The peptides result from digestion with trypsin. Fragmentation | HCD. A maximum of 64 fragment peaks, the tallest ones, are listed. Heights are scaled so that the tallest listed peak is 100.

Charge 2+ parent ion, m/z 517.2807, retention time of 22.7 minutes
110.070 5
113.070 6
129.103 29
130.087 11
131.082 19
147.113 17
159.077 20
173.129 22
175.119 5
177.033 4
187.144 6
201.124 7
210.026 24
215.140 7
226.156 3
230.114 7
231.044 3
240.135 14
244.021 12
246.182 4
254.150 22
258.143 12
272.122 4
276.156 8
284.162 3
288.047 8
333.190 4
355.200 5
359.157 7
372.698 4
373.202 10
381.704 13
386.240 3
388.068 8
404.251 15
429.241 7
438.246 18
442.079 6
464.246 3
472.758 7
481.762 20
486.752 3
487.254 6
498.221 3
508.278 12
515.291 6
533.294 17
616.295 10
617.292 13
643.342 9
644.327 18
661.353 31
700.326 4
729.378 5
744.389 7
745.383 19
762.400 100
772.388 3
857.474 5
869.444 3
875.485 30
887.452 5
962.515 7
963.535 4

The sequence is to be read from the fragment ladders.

Precursor (2+) at m/z 517.2807: neutral mass 1032.547 Da.

For the y series, read from the C-terminus and start from water plus a proton (19.018):
y1 147.113: +128.095 = K
y2 276.156: +129.043 = E
y3 404.251: +128.095 = K
y4 533.294: +129.043 = E
y5 661.353: +128.059 = Q
y6 762.400: +101.047 = T
y7 875.485: +113.085 = L/I
y8 962.515: +87.030 = S
Intact peptide (MH+) less the final y ion: 71.04 = A

With a proton (1.007) as the starting point, the b ladder from the N-terminus reads:
b2 159.077: +158.070 = a gap that may be A + S, or G + T (this step gives no order)
b ion 887.452: +728.375 = residues left unassigned
Step from the last b ion to MH+ less water: 128.09 = K

ASLTQEKEK, calculated mass 1032.545 Da, is the peptide that was matched. Note that the steps do not separate L from I.

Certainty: near certain, 99%
Annotation:
762.400 → y6
661.353 → y5
875.485 → y7
129.103 → y1-H2O
254.150 → b3-H2O
173.129 → internal-SL-CO
159.077 → b2
481.762 → y8++
131.082 → a2
438.246 → y7++
644.327 → y5-NH3
533.294 → y4
147.113 → y1
404.251 → y3
381.704 → y6++
258.143 → y2-H2O
508.278 → prec-H2O++
130.087 → y1-NH3
643.342 → y5-H2O
276.156 → y2
359.157 → internal-TQE
201.124 → internal-SL
230.114 → internal-TQ
472.758 → y8-H2O++
962.515 → y8
429.241 → y7-H2O++
215.140 → internal-LT
744.389 → y6-H2O
187.144 → internal-LT-CO
487.254 → internal-TQEK
857.474 → y7-H2O
887.452 → b8
355.200 → b4-H2O
372.698 → y6-H2O++
386.240 → y3-H2O
869.444 → b8-H2O